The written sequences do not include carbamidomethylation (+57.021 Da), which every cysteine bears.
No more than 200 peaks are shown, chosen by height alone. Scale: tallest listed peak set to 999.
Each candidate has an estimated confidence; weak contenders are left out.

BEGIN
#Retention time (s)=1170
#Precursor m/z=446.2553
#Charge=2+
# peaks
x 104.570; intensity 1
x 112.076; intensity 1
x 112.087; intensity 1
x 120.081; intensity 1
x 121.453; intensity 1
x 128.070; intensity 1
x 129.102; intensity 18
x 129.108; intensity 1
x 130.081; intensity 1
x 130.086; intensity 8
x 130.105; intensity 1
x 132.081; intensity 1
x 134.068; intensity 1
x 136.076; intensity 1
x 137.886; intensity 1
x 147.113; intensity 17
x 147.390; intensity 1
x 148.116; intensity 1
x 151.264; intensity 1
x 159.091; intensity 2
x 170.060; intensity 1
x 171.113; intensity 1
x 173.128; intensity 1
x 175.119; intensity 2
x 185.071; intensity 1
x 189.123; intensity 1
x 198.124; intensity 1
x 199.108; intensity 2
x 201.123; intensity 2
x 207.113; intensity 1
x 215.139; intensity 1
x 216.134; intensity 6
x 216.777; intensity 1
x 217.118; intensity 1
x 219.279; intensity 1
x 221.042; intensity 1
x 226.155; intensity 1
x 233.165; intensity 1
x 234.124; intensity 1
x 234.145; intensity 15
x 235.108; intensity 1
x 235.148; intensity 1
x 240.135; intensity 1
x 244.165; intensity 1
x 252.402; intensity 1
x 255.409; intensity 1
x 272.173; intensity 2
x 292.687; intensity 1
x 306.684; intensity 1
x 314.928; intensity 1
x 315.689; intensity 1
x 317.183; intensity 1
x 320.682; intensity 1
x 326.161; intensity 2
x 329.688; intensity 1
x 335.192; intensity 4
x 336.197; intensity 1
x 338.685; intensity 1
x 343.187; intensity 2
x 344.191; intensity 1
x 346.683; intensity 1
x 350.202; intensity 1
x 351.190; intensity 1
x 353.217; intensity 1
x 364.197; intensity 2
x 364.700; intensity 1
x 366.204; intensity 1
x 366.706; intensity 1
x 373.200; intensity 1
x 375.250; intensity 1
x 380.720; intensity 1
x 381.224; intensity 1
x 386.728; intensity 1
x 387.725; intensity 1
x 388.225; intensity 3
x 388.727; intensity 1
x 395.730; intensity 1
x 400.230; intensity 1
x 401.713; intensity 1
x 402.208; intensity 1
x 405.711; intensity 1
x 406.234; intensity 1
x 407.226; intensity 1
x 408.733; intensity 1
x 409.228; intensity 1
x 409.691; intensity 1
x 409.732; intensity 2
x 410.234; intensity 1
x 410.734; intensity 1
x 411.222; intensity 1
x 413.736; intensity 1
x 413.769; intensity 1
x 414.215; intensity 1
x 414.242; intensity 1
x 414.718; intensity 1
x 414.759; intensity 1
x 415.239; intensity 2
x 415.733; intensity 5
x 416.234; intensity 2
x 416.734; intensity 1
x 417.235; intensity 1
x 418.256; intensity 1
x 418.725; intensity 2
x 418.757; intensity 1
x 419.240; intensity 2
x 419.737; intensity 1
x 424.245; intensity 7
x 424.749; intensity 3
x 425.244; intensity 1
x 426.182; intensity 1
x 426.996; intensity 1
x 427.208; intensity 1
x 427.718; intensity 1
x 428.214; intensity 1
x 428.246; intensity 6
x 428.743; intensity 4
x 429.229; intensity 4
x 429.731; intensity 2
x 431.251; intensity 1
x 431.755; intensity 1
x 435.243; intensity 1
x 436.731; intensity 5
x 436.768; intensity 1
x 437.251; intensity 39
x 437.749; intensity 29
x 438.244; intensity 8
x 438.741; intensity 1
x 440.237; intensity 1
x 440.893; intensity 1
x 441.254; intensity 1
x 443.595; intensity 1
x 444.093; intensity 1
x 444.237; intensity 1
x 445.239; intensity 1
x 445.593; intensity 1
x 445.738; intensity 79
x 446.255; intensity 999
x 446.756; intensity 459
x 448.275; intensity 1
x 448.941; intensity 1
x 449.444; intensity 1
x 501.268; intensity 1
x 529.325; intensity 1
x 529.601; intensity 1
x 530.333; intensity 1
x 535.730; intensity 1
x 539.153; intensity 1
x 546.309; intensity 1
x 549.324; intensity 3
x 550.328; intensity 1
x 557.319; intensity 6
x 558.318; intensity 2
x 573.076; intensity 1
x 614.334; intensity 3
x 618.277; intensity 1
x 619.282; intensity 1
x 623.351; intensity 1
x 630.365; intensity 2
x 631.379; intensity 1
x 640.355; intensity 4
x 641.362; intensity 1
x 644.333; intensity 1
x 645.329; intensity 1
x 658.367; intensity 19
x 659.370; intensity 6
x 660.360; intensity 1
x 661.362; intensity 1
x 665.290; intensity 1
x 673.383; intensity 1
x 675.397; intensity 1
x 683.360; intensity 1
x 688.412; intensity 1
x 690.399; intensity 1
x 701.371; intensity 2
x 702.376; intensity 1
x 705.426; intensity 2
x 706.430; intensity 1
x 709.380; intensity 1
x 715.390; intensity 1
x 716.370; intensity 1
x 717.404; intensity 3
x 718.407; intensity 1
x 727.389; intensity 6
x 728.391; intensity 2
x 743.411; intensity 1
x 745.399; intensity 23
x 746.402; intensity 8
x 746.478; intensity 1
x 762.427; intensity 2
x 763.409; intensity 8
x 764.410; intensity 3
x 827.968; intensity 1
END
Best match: WRTLTSK (confidence 0.99)
Elemental formula: C40H66N12O11; Explained intensity: 88%; Order taken from the database: none
Fragment matches: immonium R-NH3 at 112.087, y1-H2O+ at 129.102, y1-NH3+ at 130.086, y1+ at 147.113, y1+ M+1 at 148.116, immonium W at 159.091, internal TL at 215.139, y2-H2O+ at 216.134, y2-NH3+ at 217.118, y2+ at 234.145, y2+ M+1 at 235.148, y3-H2O+ at 317.183, b5-H2O++ at 320.682, b2-NH3+ at 326.161, b5++ at 329.688, y3+ at 335.192, y3+ M+1 at 336.197, b2+ at 343.187, b2+ M+1 at 344.191, y6++ at 353.217, b6-H2O++ at 364.197, b6-H2O++ M+1 at 364.700, b6++ at 373.200, b3-NH3+ at 427.208, y4-NH3+ at 431.251, p-H2O++ at 437.251, p-H2O++ M+1 at 437.749, b3+ at 444.237, b3+ M+1 at 445.239, p++ at 446.255, p++ M+1 at 446.756, y4+ at 448.275, a4+ at 529.325, a4+ M+1 at 530.333, y5+ at 549.324, y5+ M+1 at 550.328, b4+ at 557.319, b4+ M+1 at 558.318, b5-H2O+ at 640.355, b5-H2O+ M+1 at 641.362, b5+ at 658.367, b5+ M+1 at 659.370, y6+ at 705.426, y6+ M+1 at 706.430, a6+ at 717.404, a6+ M+1 at 718.407, b6-H2O+ at 727.389, b6-H2O+ M+1 at 728.391, b6+ at 745.399, b6+ M+1 at 746.402

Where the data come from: Conditions of this sample: run type: standard. Fragmentation: HCD. Source: synthetic peptides.